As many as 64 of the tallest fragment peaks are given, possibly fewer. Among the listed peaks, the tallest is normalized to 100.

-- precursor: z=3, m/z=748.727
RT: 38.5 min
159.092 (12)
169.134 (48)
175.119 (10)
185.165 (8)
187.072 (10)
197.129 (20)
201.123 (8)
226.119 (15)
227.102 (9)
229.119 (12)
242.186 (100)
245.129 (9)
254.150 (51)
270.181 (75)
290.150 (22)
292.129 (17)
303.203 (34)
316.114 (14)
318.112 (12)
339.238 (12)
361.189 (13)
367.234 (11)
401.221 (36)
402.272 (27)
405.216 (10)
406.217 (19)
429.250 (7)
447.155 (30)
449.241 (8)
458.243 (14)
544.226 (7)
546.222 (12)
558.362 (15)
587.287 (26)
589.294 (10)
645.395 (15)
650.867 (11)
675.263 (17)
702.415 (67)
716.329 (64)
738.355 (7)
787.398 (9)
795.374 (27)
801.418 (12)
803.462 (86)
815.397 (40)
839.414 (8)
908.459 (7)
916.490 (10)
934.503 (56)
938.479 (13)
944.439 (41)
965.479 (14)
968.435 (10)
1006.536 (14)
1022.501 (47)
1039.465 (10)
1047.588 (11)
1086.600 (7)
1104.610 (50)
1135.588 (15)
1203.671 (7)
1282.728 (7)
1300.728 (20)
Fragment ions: y3 = 303.203, y4 = 402.272, y6 = 558.362, y7 = 645.395, y8 = 702.415, y9 = 803.462, y10 = 934.503, y11 = 1047.588, y12 = 1104.610, y13 = 1203.671, y14 = 1300.728, y14^2 = 650.867, b2 = 270.181, b3 = 401.221, b4 = 458.243, b5 = 587.287, b6 = 716.329, b7 = 815.397, b8 = 944.439, y10-H2O = 916.490, y12-H2O = 1086.600, y14-H2O = 1282.728, a2 = 242.186, a7 = 787.398, internal PV-CO = 169.134, internal GE = 187.072, internal PV = 197.129, internal EV-CO = 201.123, internal EP = 227.102, internal EV = 229.119, internal IM = 245.129, internal PVG = 254.150, internal GEE = 316.114, internal MGE = 318.112, internal PVGL = 367.234, internal MGEE = 447.155
Possible peptides:
1. [Carbamidomethyl]-VIMGEEVEPVGLMTGSGVVGVK | 0.75

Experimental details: Sample origin: Homo sapiens. Sample details: strain: HEK293T; material: cell lysate; genotype: overexpression of Flag-tagged CAD; treatment: HSV-1 infection. Protease used: trypsin. Which instrument and fragmentation? Q Exactive and HCD.